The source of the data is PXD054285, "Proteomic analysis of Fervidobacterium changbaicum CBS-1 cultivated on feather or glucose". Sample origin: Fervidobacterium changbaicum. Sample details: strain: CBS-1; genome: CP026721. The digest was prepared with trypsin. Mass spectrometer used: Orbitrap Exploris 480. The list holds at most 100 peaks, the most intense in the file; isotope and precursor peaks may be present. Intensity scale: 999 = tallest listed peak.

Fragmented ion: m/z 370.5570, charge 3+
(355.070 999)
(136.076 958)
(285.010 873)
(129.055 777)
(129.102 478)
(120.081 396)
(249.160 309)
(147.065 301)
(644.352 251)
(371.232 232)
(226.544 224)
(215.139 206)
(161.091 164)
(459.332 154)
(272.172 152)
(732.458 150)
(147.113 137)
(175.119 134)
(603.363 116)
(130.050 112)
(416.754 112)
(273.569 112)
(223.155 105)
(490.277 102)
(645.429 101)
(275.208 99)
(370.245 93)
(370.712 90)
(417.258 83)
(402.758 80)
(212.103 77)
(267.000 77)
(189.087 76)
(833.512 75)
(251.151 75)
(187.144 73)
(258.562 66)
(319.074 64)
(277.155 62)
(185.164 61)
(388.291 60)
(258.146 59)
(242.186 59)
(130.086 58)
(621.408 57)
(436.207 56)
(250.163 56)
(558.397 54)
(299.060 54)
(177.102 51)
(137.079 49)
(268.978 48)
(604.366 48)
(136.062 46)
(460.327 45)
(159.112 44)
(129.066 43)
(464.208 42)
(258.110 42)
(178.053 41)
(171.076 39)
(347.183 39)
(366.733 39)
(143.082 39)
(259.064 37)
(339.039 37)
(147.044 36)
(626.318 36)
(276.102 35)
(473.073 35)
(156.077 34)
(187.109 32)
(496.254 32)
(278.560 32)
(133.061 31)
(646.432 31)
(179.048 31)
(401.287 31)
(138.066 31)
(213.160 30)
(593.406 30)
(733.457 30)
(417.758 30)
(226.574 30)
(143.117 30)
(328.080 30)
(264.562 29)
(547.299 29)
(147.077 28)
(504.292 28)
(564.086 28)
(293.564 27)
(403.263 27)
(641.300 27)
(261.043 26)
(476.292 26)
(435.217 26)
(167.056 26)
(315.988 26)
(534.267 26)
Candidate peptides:
1. YITSSVALKK, 0.99
Mods: none | Calculated monoisotopic mass: 1108.6492 Da | Share of listed intensity explained: 29% | Organism: Fervidobacterium changbaicum | Observed mass: 1108.649 Da | Order taken from the database: Y1-I2
Peak annotations: y1 (147.113); y2 (275.208); y3 (388.291); y4 (459.332); y5 (558.397); y6 (645.429); y7 (732.458); y7(2+) (366.733); y8 (833.512); b2 (277.155); y1-H2O (129.102); y1-NH3 (130.086); a2 (249.160); int. SVA (258.146); int. SVAL (371.232); Y immonium (136.076); Y immonium M+1 (137.079); a2 M+1 (250.163); y6 M+1 (646.432); y7 M+1 (733.457)